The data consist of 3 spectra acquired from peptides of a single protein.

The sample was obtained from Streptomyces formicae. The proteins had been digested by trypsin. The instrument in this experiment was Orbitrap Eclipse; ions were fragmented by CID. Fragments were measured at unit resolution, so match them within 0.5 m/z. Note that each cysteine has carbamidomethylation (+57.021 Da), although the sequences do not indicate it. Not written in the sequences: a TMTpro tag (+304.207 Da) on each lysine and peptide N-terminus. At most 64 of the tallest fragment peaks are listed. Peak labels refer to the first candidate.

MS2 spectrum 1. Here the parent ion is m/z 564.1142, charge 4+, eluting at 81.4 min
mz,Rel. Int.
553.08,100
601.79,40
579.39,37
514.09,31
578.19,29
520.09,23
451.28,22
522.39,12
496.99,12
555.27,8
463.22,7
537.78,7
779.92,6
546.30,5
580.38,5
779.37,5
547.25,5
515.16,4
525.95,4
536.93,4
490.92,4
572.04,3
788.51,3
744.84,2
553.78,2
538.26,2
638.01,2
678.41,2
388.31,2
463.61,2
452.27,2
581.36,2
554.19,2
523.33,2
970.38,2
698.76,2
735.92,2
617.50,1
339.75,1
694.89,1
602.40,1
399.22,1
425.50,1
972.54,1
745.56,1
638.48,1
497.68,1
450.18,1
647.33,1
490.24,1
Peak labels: 451.28 [y1], 522.39 [y2], 579.39 [y3], 678.41 [y4], 638.01 [b6^2], 788.51 [b9^2], 452.27 [y1 M+1], 523.33 [y2 M+1], 580.38 [y3 M+1]
Top candidate: DKPVILLTSVGAK (prob. 99%)

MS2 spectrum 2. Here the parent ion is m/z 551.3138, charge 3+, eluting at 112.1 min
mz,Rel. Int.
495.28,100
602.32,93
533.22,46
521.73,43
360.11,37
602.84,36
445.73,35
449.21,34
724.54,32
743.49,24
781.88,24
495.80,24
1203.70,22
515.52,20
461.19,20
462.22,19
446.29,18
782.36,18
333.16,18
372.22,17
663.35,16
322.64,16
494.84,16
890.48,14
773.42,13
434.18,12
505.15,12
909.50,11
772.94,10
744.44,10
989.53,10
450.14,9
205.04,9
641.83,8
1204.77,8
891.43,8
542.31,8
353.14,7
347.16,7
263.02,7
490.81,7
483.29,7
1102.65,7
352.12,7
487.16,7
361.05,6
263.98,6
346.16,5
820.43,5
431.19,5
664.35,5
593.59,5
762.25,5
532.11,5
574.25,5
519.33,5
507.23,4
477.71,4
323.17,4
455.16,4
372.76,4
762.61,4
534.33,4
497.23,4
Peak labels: 205.04 [y2], 352.12 [y3], 449.21 [y4], 663.35 [y6], 909.50 [y8], 434.18 [b1], 743.49 [b4], 372.22 [b4^2], 890.48 [b5], 445.73 [b5^2], 989.53 [b6], 495.28 [b6^2], 1102.65 [b7], 1203.70 [b8], 602.32 [b8^2], 724.54 [b10^2], 781.88 [b11^2], 431.19 [y4-H2O], 533.22 [y5-NH3], 641.83 [b9-H2O^2], 772.94 [b11-H2O^2], 519.33 [a2], 450.14 [y4 M+1], 534.33 [y5-NH3 M+1], 664.35 [y6 M+1], 744.44 [b4 M+1], 1204.77 [b8 M+1]
Top candidate: EIPVFVLTPFDA (prob. 99%)

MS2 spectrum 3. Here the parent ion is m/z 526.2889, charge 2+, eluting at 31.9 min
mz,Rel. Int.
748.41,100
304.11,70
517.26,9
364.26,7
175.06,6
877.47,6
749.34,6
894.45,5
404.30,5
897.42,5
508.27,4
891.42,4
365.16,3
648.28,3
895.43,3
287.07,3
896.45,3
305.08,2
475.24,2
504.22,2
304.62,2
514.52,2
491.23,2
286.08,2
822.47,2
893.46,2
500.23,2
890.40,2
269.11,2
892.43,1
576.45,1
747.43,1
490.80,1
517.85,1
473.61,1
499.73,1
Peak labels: 175.06 [y1], 304.11 [y2], 648.28 [y6], 404.30 [b1], 475.24 [b2], 748.41 [b5], 877.47 [b6], 287.07 [y2-NH3], 517.26 [p-H2O^2], 749.34 [b5 M+1]
Top candidate: VATGDER (prob. 98%)

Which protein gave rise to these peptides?
AclJ (KY5_0451, A0A291Q168).

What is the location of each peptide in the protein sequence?
DKPVILLTSVGAK (35-47), VATGDER (105-111), EIPVFVLTPFDA (135-146).

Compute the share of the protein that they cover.
They cover 32 of 146 residues (22%).